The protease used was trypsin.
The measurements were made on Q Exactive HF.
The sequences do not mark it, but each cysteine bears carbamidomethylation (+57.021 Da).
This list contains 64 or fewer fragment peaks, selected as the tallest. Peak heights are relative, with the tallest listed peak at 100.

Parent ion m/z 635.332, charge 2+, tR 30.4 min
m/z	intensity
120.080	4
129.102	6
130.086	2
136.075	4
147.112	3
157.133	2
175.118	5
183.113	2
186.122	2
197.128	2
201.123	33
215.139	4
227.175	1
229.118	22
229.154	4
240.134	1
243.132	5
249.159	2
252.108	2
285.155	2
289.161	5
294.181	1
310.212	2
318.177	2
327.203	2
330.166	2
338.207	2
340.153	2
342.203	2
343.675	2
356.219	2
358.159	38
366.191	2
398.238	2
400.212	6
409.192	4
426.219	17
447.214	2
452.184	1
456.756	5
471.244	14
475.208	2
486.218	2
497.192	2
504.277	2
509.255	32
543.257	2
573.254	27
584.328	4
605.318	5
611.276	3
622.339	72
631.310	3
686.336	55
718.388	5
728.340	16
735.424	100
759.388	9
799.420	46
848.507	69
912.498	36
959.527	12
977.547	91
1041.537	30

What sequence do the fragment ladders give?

For precursor m/z 635.332 and charge 2+: neutral mass 1268.649 Da.

For the y series, read from the C-terminus and start from water plus a proton (19.018):
y1 175.118: +156.100 = R
y2 289.161: +114.043 = N
y3 426.219: +137.058 = H
y4 573.254: +147.035 = M(+15.99)
y5 686.336: +113.082 = L/I
y6 799.420: +113.084 = L/I
y7 912.498: +113.078 = L/I
y8 1041.537: +129.039 = E
Subtracting the last y ion from MH+: 228.12 = a gap consistent with D + L/I, or E + V

b series, reading in from the N-terminus, initial value a proton (1.007):
b2 229.118: +228.111 = a gap consistent with D + L/I, or E + V, or M + P
b3 358.159: +129.041 = E
b4 471.244: +113.085 = L/I
b5 584.328: +113.084 = L/I

What the steps support is [228.111 Da]ELLLM(+15.99)HNR; they leave the rest open. Leu and Ile weigh the same, so both are written L.

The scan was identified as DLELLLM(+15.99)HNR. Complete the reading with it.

228.111 Da is DL, whose residues add up to 228.111.
Peptide mass: 1268.655 Da (calculated).

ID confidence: 99%
Peak identities: 175.12 is y1, 201.12 is a2, 215.14 is internal LE-CO, 227.18 is internal LL, 229.12 is b2, 243.13 is internal LE, 252.11 is internal HN, 289.16 is y2, 330.17 is a3, 338.21 is internal LEL-H2O, 340.15 is b3-H2O, 343.68 is y5++, 356.22 is internal LEL, 358.16 is b3, 400.21 is y6++, 409.19 is y3-NH3, 426.22 is y3, 456.76 is y7++, 471.24 is b4, 509.26 is y4-CH4SO, 573.25 is y4, 584.33 is b5, 622.34 is y5-CH4SO, 686.34 is y5, 735.42 is y6-CH4SO, 799.42 is y6, 848.51 is y7-CH4SO, 912.50 is y7, 977.55 is y8-CH4SO, 1041.54 is y8